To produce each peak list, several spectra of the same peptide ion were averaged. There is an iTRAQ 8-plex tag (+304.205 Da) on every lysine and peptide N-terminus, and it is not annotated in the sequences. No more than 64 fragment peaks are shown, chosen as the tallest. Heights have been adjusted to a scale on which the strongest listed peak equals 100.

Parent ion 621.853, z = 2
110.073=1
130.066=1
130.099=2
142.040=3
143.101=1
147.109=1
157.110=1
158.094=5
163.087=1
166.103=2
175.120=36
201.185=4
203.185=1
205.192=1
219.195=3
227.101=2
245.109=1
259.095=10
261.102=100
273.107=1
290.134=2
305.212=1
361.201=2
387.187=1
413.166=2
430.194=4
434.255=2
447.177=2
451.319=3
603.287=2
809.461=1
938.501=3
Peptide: ELSIFSSR (prob. 90%)
From protein: Starvation-sensing protein RspB (rspB, P38105)
Organism: Escherichia coli
Fragment assignments:
110.073=1 "?"
130.066=1 "?"
130.099=2 "?"
142.040=3 "?"
143.101=1 "?"
147.109=1 "?"
157.110=1 "y1-H2O"
158.094=5 "y1-NH3"
163.087=1 "?"
166.103=2 "?"
175.120=36 "y1"
201.185=4 "?"
203.185=1 "?"
205.192=1 "?"
219.195=3 "?"
227.101=2 "?"
245.109=1 "?"
259.095=10 "?"
261.102=100 "?"
273.107=1 "?"
290.134=2 "?"
305.212=1 "tag ion"
361.201=2 "?"
387.187=1 "?"
413.166=2 "?"
430.194=4 "?"
434.255=2 "b1"
447.177=2 "?"
451.319=3 "?"
603.287=2 "?"
809.461=1 "y7"
938.501=3 "?"

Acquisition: The analysed material came from Escherichia coli. The peptide ions were fragmented by HCD.